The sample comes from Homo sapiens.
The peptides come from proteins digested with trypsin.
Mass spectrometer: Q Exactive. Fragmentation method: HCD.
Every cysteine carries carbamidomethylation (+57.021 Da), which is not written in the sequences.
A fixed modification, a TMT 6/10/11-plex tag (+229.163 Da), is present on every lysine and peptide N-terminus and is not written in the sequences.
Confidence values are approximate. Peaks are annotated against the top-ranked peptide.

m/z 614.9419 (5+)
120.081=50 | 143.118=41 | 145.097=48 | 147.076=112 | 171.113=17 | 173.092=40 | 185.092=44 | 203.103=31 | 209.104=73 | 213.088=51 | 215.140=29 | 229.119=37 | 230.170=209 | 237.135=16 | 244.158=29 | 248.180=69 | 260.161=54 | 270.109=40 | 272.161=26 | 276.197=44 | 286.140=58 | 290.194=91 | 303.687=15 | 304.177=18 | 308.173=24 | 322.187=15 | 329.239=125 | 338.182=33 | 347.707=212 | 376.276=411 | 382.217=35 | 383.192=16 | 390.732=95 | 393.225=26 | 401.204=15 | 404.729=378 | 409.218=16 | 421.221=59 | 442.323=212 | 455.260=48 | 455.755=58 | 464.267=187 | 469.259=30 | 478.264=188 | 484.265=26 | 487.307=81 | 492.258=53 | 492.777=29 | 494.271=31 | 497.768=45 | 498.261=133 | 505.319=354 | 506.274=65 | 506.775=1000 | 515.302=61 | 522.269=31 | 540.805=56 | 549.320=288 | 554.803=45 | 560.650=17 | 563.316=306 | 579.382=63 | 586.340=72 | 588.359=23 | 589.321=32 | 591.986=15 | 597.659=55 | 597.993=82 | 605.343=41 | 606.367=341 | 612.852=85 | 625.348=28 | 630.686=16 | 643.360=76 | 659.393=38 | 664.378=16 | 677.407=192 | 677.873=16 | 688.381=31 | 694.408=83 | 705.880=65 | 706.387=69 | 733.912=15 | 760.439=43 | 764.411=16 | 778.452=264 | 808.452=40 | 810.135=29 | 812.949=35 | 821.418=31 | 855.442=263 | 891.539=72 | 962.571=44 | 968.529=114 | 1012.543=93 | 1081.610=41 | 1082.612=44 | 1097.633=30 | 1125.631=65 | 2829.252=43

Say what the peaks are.
120.081 [immonium F] | 143.118 [internal GI-28] | 145.097 [internal TA-28] | 171.113 [internal GI] | 173.092 [internal TA] | 185.092 [internal TT-18] | 203.103 [internal TT] | 209.104 [internal HA] | 215.140 [internal IT] | 229.119 [internal VE] | 230.170 [cleaved tag] | 237.135 [internal VH] | 286.140 [internal VEG] | 290.194 [b3^2] | 303.687 [y3^2] | 308.173 [internal VHA] | 322.187 [internal HAI] | 329.239 [b1] | 338.182 [internal TVH] | 347.707 [b4^2] | 376.276 [y1] | 404.729 [b5^2] | 409.218 [internal TVHA] | 442.323 [b2] | 469.259 [b6-18^2] | 478.264 [b6^2] | 487.307 [y2-18] | 497.768 [b7-18^2] | 498.261 [b7-17^2] | 505.319 [y2] | 506.775 [b7^2] | 554.803 [b8-17^2] | 563.316 [b8^2] | 579.382 [b3] | 588.359 [y3-18] | 606.367 [y3] | 612.852 [b9^2] | 659.393 [y4-18] | 677.407 [y4] | 694.408 [b4] | 705.880 [b11^2] | 706.387 [b11^2 M+1] | 760.439 [y5-18] | 778.452 [y5] | 808.452 [b5] | 891.539 [y6] | 962.571 [y7] | 1012.543 [b7] | 1082.612 [y8-17] | 1097.633 [a8] | 1125.631 [b8]

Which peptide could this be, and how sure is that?
#1 VIHDNFGIVEGLM(ox)TTVHAITATQ(deam)K (confidence 90%)

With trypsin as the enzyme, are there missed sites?
No, none.

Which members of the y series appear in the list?
y1, y2, y3, y4, y5, y6 and y7.

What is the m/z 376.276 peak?
The signal at m/z 376.276 corresponds to y1, namely the last residue (K), charge 1+.